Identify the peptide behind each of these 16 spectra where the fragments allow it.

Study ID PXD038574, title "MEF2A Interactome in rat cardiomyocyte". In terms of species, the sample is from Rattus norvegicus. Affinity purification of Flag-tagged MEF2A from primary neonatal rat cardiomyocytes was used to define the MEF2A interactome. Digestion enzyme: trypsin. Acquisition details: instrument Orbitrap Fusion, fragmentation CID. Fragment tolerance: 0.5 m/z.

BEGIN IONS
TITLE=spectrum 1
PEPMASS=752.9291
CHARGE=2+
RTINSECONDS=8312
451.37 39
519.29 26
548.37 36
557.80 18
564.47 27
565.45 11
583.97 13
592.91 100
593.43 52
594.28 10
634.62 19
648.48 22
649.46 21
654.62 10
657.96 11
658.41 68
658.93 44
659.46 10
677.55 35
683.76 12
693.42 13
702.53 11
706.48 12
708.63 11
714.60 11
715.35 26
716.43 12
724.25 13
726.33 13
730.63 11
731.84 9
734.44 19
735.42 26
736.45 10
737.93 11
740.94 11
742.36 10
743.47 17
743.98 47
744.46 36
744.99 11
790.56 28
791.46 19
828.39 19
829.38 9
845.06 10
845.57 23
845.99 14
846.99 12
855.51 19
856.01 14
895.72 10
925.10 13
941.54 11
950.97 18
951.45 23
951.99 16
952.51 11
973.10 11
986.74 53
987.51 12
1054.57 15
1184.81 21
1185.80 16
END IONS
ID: [Acetyl]-M[Oxidation]MPTPVILLK[iTRAQ8plex], fairly high, 95%
Matched peaks:
ion	m/z
y8++	592.91
y9++	658.41
y6	986.74
prec-H2O++	743.98
y1	451.37
y3	677.55
y4	790.56
y2	564.47
b6	715.35
b4	519.29
y8	1184.81
b7	828.39
y8 iso1	1185.80
b9	1054.57
b6 iso1	716.43
y2 iso1	565.45
b8	941.54
b7 iso1	829.38

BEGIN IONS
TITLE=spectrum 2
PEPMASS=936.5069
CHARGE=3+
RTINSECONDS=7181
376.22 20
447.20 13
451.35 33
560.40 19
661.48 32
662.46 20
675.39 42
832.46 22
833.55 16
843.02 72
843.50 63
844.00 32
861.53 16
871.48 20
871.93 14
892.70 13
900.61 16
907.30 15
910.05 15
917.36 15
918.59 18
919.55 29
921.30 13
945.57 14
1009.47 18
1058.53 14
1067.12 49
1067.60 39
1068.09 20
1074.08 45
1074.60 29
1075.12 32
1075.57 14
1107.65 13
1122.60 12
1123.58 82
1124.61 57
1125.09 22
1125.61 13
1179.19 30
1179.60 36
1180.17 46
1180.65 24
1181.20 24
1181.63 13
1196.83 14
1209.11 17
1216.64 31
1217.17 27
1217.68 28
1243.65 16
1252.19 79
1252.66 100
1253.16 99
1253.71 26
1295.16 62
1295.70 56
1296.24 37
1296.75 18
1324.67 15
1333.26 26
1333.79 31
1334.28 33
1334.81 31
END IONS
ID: [iTRAQ8plex]-AAIDWFDGK[iTRAQ8plex]EFSGNPIK[iTRAQ8plex], high, 99%
Matched peaks:
ion	m/z
b7	1123.58
y10++	843.02
y13++	1067.12
b14++	1074.08
b4	675.39
b16++	1179.60
y1	451.35
y3	661.48
y16++	1216.64
y6	919.55
y14++	1125.09
y5	832.46
b10++	871.48
b1	376.22
b3	560.40
b5	861.53
y11++	900.61
b2	447.20
b15++	1122.60

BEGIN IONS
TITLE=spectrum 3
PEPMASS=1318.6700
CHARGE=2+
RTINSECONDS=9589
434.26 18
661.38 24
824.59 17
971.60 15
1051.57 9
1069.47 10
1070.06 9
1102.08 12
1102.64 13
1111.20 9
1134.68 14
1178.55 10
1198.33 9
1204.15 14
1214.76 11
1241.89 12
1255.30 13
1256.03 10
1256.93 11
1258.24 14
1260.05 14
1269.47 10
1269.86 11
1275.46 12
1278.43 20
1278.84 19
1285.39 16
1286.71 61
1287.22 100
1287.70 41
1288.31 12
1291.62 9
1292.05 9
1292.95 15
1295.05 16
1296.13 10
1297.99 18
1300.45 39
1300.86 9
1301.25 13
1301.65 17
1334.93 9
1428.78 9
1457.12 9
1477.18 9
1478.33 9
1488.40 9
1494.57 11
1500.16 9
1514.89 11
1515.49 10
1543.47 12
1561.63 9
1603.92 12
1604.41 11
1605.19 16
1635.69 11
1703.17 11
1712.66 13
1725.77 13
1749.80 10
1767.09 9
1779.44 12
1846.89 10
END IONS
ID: [iTRAQ8plex]-EPM[Oxidation]IGVNQELAYFYPELFR, fairly high, 90%
Matched peaks:
ion	m/z
y5	661.38
b1	434.26
y6	824.59
y7	971.60
y8	1134.68
y18++	1102.08
b9-H2O or y10-H2O	1300.86

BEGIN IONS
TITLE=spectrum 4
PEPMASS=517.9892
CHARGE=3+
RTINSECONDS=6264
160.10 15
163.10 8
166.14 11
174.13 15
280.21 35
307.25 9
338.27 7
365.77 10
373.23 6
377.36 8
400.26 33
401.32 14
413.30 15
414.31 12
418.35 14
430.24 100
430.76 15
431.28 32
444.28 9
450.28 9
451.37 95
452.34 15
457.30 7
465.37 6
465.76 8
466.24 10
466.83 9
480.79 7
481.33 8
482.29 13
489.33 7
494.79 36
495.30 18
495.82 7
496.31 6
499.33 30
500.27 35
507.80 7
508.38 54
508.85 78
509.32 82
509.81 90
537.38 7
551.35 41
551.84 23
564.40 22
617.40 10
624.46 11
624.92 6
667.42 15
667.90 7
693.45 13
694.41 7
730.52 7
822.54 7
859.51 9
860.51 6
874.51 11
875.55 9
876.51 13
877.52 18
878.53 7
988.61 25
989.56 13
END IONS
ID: [iTRAQ8plex]-IAQLEEIK[iTRAQ8plex], fairly high, 90%
Matched peaks:
ion	m/z
b5++	430.24
y1	451.37
b7++	551.35
b6++	494.79
b6	988.61
y2	564.40
y1 iso1	452.34
b1	418.35
b6 iso1	989.56
y3	693.45
b4++	365.77
b3	617.40
b5	859.51
b4	730.52
b2	489.33
y4	822.54
y3 iso1	694.41
b5 iso1	860.51

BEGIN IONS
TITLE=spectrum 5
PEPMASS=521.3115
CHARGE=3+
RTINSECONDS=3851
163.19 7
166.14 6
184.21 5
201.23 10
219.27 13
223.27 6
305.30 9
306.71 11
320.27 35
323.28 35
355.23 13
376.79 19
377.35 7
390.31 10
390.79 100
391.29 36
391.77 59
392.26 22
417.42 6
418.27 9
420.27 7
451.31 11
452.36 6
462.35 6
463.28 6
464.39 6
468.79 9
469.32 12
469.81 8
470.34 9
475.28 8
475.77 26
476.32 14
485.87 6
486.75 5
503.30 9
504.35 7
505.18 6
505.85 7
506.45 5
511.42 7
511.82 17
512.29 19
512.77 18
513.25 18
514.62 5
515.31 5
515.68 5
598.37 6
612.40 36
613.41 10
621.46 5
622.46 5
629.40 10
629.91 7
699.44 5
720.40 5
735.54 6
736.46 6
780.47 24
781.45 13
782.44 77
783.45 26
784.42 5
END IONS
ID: [iTRAQ8plex]-IGHPAPSFK[iTRAQ8plex], high, 99%
Matched peaks:
ion	m/z
b5++	390.79
y4	782.44
b3	612.40
y4 iso1	783.45
y6++	475.77
b5	780.47
b5 iso1	781.45
b4++	355.23
b3++	306.71
y1	451.31
a1	390.31
b3 iso1	613.41
b1	418.27
b2	475.28
y2	598.37

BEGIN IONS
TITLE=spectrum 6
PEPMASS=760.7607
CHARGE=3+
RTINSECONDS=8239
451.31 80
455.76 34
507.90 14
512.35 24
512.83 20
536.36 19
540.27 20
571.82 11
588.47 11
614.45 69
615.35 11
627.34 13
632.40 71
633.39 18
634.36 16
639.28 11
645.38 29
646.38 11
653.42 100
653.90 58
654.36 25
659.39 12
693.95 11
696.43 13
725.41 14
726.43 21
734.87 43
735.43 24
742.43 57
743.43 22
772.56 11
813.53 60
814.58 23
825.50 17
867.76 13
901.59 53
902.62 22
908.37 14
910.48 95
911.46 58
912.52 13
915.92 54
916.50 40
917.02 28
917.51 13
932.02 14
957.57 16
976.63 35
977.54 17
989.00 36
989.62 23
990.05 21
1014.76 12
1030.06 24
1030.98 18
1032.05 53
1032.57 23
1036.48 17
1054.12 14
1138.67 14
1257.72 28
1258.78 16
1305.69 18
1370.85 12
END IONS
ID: [iTRAQ8plex]-IAVALEIGADLPSSHVIDR, high, 99%
Matched peaks:
ion	m/z
y8	910.48
y7	813.53
y8 iso1	911.46
b6	901.59
b12++	734.87
y8++	455.76
b10	1257.72
y9++	512.35
y7 iso1	814.58
b6 iso1	902.62
y6	726.43
b10 iso1	1258.78
y18++	932.02
y10	1138.67
b7	1014.76
b4	659.39
b11	1370.85
b5	772.56
b3	588.47
y5	639.28
b9++	571.82

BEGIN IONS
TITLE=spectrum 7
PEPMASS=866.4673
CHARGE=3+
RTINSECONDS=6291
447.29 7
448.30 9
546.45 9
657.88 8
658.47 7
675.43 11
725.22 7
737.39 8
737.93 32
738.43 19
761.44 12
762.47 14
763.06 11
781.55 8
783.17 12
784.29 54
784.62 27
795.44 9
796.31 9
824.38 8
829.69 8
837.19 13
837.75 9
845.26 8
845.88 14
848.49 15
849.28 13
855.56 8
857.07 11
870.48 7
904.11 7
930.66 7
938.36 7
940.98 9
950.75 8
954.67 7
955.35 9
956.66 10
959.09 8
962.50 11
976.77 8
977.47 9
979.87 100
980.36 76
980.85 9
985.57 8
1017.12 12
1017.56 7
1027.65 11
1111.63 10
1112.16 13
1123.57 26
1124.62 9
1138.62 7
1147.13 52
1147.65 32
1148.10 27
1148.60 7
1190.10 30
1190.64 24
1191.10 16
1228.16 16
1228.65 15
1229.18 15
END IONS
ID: [iTRAQ8plex]-AAVEWFDGK[iTRAQ8plex]DFQGSK[iTRAQ8plex], fairly high, 90%
Matched peaks:
ion	m/z
y8++	737.93
b7	1123.57
b4	675.43
y11++	962.50
y14++	1111.63
b3	546.45
y9++	795.44
b7 iso1	1124.62
b10-H2O++	855.56
y6	985.57
b2	447.29
y12-H2O++	1017.56
y5	870.48
b11++	938.36

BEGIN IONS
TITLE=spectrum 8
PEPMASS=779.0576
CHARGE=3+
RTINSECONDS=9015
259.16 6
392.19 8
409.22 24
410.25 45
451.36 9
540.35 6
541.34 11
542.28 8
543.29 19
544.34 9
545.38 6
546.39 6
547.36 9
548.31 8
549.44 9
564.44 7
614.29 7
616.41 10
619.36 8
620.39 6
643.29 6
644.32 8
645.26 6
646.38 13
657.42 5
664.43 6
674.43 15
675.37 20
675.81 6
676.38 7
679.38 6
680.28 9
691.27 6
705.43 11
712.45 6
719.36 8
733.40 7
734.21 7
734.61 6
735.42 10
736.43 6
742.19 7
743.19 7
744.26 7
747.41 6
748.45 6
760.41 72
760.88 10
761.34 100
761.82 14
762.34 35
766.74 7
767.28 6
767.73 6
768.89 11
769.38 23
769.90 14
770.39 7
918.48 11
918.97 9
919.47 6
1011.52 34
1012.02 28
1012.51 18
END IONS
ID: unidentified

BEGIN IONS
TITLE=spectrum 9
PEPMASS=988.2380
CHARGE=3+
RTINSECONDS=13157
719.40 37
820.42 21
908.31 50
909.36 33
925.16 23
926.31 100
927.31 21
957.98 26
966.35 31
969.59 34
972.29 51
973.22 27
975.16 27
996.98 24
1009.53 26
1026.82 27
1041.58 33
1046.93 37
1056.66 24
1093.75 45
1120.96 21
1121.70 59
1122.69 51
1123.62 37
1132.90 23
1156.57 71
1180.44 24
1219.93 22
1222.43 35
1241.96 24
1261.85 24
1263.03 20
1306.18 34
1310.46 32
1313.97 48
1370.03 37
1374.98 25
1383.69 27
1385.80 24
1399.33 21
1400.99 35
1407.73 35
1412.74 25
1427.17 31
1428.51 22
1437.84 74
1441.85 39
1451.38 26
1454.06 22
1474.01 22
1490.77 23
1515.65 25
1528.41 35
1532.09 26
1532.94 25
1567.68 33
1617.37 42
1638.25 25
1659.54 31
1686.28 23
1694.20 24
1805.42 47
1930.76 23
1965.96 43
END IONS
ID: no confident match

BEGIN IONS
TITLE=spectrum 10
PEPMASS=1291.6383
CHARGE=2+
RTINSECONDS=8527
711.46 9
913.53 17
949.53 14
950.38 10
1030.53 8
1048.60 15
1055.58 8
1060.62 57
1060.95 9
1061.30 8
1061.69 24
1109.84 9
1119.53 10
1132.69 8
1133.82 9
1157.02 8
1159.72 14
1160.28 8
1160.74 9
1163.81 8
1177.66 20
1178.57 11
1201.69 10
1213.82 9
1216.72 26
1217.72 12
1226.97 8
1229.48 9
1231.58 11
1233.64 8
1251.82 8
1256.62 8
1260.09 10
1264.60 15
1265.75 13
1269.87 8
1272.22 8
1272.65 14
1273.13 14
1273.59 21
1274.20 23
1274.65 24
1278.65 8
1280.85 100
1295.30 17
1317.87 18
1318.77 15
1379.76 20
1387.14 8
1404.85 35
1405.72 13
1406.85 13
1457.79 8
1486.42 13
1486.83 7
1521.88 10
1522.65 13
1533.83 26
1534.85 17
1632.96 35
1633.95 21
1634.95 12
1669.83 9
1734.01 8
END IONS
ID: no confident match

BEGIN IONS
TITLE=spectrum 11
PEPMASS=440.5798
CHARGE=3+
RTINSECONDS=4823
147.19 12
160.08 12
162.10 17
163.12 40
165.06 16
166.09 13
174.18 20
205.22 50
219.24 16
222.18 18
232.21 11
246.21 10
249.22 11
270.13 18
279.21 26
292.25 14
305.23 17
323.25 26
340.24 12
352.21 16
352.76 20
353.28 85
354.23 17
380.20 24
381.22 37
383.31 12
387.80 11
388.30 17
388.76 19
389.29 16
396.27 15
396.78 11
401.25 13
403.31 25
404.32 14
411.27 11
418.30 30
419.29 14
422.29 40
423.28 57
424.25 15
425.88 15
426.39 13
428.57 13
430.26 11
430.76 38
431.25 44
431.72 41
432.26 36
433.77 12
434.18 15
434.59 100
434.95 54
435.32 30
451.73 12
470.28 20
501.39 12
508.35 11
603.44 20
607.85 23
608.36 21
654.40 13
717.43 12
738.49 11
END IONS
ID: none found

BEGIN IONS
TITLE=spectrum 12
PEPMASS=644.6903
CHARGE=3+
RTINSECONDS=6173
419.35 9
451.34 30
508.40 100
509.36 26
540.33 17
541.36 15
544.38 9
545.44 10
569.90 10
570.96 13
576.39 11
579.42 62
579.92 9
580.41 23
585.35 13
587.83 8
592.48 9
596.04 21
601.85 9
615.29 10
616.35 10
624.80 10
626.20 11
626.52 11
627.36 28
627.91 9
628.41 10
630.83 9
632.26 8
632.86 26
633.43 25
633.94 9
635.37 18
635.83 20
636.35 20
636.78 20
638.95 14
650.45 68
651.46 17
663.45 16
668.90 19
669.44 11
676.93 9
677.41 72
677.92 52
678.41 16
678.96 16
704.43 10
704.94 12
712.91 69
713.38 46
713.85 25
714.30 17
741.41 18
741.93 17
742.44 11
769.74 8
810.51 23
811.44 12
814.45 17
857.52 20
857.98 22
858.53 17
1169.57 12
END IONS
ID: [iTRAQ8plex]-NMLFSGTNIAAGK[iTRAQ8plex], high, 98%
Matched peaks:
ion	m/z
y2	508.40
b10++	677.41
b11++	712.91
y4	650.45
y3	579.42
y1	451.34
y2 iso1	509.36
b4	810.51
a3 or y10++	635.37
b12++	741.41
y4 iso1	651.46
b3	663.45
prec-H2O+++	638.95
b8++	585.35
b4 iso1	811.44
b8	1169.57
b1	419.35

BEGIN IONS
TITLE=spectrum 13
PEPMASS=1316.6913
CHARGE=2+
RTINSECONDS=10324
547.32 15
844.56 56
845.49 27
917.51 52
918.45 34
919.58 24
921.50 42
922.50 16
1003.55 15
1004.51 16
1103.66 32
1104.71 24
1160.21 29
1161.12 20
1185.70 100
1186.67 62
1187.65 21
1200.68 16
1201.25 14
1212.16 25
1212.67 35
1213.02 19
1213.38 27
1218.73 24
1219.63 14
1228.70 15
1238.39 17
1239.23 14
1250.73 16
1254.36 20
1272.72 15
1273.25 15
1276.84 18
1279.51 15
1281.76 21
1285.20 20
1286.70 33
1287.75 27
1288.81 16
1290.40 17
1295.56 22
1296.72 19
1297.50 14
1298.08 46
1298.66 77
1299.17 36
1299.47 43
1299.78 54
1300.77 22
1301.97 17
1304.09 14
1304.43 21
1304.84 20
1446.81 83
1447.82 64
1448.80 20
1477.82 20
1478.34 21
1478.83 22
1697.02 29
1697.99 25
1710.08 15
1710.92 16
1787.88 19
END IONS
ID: unknown

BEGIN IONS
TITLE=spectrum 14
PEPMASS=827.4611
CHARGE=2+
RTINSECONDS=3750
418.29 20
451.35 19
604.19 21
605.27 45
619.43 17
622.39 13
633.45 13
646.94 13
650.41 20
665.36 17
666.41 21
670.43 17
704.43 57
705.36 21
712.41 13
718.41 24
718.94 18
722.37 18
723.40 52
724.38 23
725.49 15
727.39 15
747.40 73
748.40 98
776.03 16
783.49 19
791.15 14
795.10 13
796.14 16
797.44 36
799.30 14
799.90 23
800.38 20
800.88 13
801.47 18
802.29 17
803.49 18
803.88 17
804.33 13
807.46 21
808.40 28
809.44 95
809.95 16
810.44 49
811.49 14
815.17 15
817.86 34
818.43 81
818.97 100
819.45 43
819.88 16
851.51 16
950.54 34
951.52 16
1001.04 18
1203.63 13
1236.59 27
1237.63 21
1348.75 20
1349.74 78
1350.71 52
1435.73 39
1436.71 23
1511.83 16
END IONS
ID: [iTRAQ8plex]-LGNDFHTNK[iTRAQ8plex], low, 60%
Matched peaks:
ion	m/z
prec-H2O++	818.43
b4	704.43
y5	950.54
y8	1236.59
y8 iso1	1237.63
b4 iso1	705.36
y3	666.41
b1	418.29
y1	451.35
y4	803.49
y5 iso1	951.52
b5	851.51
b8	1203.63

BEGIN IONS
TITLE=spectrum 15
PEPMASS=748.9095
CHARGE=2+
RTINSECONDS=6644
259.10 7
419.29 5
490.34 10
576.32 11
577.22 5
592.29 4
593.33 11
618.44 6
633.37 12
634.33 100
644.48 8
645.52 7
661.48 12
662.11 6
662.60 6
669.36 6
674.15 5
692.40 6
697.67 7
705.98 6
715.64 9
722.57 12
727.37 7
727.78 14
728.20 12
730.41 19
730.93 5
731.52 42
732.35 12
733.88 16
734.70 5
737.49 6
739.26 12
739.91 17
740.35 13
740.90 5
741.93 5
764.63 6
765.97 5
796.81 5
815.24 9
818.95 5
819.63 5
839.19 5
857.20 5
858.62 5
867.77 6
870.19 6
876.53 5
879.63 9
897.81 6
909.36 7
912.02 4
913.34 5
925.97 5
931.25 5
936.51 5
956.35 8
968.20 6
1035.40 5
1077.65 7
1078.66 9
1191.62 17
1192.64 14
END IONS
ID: no reliable match

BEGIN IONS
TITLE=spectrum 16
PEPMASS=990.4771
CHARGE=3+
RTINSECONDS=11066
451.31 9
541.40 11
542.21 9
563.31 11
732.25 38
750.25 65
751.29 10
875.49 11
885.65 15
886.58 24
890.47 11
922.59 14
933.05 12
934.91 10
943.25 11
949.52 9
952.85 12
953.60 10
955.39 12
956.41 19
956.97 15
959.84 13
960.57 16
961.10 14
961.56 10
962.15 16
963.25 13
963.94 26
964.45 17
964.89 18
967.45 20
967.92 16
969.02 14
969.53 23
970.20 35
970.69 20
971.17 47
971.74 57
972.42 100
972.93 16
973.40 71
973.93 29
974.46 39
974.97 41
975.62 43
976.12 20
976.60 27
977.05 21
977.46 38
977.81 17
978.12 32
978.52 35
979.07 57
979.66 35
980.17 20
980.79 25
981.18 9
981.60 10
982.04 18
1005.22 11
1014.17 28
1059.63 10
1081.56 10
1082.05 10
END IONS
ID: no reliable match